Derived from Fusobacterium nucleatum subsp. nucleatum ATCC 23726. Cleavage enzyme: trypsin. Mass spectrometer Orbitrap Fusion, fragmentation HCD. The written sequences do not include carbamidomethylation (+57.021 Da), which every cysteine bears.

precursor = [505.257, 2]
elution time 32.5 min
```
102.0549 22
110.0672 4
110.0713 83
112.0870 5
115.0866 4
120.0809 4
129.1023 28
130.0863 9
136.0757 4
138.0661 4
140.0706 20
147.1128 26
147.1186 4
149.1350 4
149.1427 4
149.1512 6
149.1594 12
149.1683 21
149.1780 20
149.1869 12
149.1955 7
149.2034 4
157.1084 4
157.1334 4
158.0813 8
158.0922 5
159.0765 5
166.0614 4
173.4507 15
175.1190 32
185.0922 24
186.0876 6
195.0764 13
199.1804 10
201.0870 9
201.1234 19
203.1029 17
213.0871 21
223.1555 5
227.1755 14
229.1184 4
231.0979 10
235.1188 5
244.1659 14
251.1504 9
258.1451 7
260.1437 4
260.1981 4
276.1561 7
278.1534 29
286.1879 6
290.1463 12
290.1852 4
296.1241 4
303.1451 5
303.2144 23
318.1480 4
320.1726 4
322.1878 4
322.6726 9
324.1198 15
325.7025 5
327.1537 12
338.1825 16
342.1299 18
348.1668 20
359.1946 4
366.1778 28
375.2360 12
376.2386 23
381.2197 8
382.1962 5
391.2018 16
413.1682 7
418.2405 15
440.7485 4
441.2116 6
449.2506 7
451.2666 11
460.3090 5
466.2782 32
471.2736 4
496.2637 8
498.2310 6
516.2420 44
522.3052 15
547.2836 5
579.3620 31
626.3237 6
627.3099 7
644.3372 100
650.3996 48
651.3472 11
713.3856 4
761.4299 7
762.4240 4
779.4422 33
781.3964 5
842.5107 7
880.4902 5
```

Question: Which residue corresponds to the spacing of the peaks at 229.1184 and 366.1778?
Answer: Spacing 137.0594 -> histidine (H), residue mass 137.0589.

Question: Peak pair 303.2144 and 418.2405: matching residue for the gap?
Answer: The residue matching the gap of 115.0261 is aspartate (D), residue mass 115.0269.

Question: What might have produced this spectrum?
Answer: DLHPEDRK [99%]

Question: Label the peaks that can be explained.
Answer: [(644.3372, "y5"), (110.0713, "imm(H)"), (129.1023, "y1-H2O"), (366.1778, "b3"), (147.1128, "y1"), (303.2144, "y2"), (102.0549, "imm(E)"), (348.1668, "b3-H2O"), (201.1234, "a2"), (342.1299, "int. PED"), (391.2018, "y6(2+)"), (338.1825, "a3"), (418.2405, "y3"), (324.1198, "int. PED-H2O"), (130.0863, "y1-NH3"), (322.6726, "y5(2+)"), (627.3099, "y5-NH3"), (286.1879, "y2-NH3"), (498.2310, "int. PEDR"), (626.3237, "y5-H2O"), (382.1962, "y6-H2O(2+)"), (781.3964, "y6"), (112.0870, "imm(R-NH3)"), (547.2836, "y4"), (229.1184, "b2")]

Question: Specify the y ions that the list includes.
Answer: y1, y2, y3, y4, y5 and y6.

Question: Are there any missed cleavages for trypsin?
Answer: Missed sites: 1, after R7.

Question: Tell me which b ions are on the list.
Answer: b2 and b3.

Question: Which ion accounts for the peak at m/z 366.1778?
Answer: The peak at m/z 366.1778 is assigned to b3, which represents the first 3 residues (DLH), charge 1+.